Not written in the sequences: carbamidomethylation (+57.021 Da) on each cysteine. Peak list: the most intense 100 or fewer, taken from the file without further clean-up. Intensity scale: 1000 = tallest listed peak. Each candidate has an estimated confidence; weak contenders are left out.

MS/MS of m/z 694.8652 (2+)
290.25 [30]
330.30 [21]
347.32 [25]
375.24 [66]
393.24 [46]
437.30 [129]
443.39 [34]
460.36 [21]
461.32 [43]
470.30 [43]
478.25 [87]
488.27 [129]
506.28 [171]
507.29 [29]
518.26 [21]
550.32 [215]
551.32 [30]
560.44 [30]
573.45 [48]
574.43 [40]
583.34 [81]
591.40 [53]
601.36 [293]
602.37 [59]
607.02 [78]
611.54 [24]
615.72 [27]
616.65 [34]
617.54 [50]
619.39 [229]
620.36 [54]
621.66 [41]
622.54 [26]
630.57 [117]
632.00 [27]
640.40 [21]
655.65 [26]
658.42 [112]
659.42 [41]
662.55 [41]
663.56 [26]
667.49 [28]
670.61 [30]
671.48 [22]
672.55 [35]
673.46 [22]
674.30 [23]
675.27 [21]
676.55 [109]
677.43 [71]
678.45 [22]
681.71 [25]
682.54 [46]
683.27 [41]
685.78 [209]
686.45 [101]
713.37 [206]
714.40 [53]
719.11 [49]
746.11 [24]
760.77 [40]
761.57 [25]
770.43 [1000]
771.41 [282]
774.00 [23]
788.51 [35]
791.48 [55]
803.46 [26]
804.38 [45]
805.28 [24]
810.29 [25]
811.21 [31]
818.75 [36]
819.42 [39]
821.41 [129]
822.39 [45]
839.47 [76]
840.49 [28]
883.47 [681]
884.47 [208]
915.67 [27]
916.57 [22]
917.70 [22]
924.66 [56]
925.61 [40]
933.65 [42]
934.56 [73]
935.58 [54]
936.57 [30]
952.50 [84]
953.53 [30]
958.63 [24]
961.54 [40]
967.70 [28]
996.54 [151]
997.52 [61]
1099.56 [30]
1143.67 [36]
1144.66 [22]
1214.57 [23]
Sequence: TGSFILGYIFDR, 99%
Molecular formula: C66H97N15O18 | Calculated monoisotopic mass: 1387.7136 Da | Mass error: +1.6 ppm | Backbone bonds with an ion: 9 of 11 | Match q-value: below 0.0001 | Residues the ladder does not order: T1-S3
Matched peaks: 770.43 = y6, 883.47 = y7, 601.36 = b6-H2O, 771.41 = y6 13C, 619.39 = b6, 550.32 = y4, 685.78 = precursor-H2O^2, 884.47 = y7 13C, 713.37 = y5, 506.28 = b5, 996.54 = y8, 437.30 = y3, 821.41 = b8-H2O, 488.27 = b5-H2O, 658.42 = b7-H2O, 478.25 = a5, 952.50 = b9, 839.47 = b8, 934.56 = b9-H2O, 375.24 = b4-H2O, 997.52 = y8 13C, 602.37 = b6-H2O 13C, 620.36 = b6 13C, 935.58 = b9-H2O 13C, 714.40 = y5 13C, 393.24 = b4, 822.39 = b8-H2O 13C, 659.42 = b7-H2O 13C, 1143.67 = y9, 953.53 = b9 13C, 290.25 = y2, 1099.56 = b10, 551.32 = y4 13C, 507.29 = b5 13C, 840.49 = b8 13C, 1214.57 = b11, 1144.66 = y9 13C

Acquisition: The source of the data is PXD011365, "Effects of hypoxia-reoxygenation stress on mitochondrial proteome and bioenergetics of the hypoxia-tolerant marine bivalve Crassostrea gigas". The analysed material came from Magallana gigas. Conditions of this sample: material: gill mitochondria; extract: phosphoprotein-enriched mitochondrial proteins. Protein digestion was performed with trypsin. Low-resolution MS/MS; allow 0.5 m/z on fragment masses.